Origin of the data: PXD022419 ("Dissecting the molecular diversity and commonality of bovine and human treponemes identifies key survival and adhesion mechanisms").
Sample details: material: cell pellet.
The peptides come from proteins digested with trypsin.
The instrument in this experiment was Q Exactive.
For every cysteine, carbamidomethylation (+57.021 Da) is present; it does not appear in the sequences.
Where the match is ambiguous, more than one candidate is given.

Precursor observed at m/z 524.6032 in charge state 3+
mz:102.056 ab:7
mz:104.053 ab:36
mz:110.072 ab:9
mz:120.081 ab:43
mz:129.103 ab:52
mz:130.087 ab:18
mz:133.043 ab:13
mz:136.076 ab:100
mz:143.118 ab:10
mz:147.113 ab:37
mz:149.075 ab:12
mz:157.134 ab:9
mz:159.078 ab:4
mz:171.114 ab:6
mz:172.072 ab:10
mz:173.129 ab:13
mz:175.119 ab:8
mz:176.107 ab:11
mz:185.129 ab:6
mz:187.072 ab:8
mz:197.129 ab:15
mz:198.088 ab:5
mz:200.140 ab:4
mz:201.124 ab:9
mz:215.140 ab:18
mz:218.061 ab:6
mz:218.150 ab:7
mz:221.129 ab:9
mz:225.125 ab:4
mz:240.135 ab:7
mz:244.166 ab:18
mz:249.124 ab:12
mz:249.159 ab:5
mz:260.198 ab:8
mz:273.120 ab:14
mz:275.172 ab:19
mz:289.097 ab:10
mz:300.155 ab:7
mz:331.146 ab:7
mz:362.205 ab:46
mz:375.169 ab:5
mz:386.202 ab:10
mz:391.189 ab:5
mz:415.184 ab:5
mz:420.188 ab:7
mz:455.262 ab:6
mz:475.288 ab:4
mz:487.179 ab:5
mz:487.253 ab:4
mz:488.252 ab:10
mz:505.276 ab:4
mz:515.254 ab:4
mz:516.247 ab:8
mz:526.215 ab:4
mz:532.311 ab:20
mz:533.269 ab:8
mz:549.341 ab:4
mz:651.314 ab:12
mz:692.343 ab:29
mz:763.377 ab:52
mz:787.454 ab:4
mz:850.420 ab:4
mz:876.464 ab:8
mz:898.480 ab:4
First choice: FTGNLYIACGISGAK (99%)
Modifications: only the fixed ones
Precursor mass error: +4.1 ppm
Share of listed intensity explained: 69%
Backbone bonds with an ion: 12 of 14
Fragment ions:
mz:102.056 ab:7 [?]
mz:104.053 ab:36 [?]
mz:110.072 ab:9 [?]
mz:120.081 ab:43 [immonium F]
mz:129.103 ab:52 [y1-H2O+]
mz:130.087 ab:18 [y1-NH3+]
mz:133.043 ab:13 [immonium C(cam)]
mz:136.076 ab:100 [immonium Y]
mz:143.118 ab:10 [internal-GI-CO]
mz:147.113 ab:37 [y1+]
mz:149.075 ab:12 [?]
mz:157.134 ab:9 [internal-IA-CO]
mz:159.078 ab:4 [internal-TG]
mz:171.114 ab:6 [internal-GI]
mz:172.072 ab:10 [internal-GN]
mz:173.129 ab:13 [?]
mz:175.119 ab:8 [?]
mz:176.107 ab:11 [?]
mz:185.129 ab:6 [internal-IA]
mz:187.072 ab:8 [?]
mz:197.129 ab:15 [?]
mz:198.088 ab:5 [?]
mz:200.140 ab:4 [y2-H2O+]
mz:201.124 ab:9 [y2-NH3+]
mz:215.140 ab:18 [?]
mz:218.061 ab:6 [internal-CG]
mz:218.150 ab:7 [y2+]
mz:221.129 ab:9 [a2+]
mz:225.125 ab:4 [?]
mz:240.135 ab:7 [?]
mz:244.166 ab:18 [?]
mz:249.124 ab:12 [b2+]
mz:249.159 ab:5 [?]
mz:260.198 ab:8 [?]
mz:273.120 ab:14 [internal-TGN]
mz:275.172 ab:19 [y3+]
mz:289.097 ab:10 [internal-ACG]
mz:300.155 ab:7 [?]
mz:331.146 ab:7 [internal-CGI]
mz:362.205 ab:46 [y4+]
mz:375.169 ab:5 [?]
mz:386.202 ab:10 [internal-TGNL]
mz:391.189 ab:5 [?]
mz:415.184 ab:5 [?]
mz:420.188 ab:7 [b4+]
mz:455.262 ab:6 [?]
mz:475.288 ab:4 [y5+]
mz:487.179 ab:5 [?]
mz:487.253 ab:4 [?]
mz:488.252 ab:10 [?]
mz:505.276 ab:4 [a5+]
mz:515.254 ab:4 [?]
mz:516.247 ab:8 [b5-NH3+]
mz:526.215 ab:4 [?]
mz:532.311 ab:20 [y6+]
mz:533.269 ab:8 [b5+]
mz:549.341 ab:4 [?]
mz:651.314 ab:12 [?]
mz:692.343 ab:29 [y7+]
mz:763.377 ab:52 [y8+]
mz:787.454 ab:4 [?]
mz:850.420 ab:4 [?]
mz:876.464 ab:8 [y9+]
mz:898.480 ab:4 [?]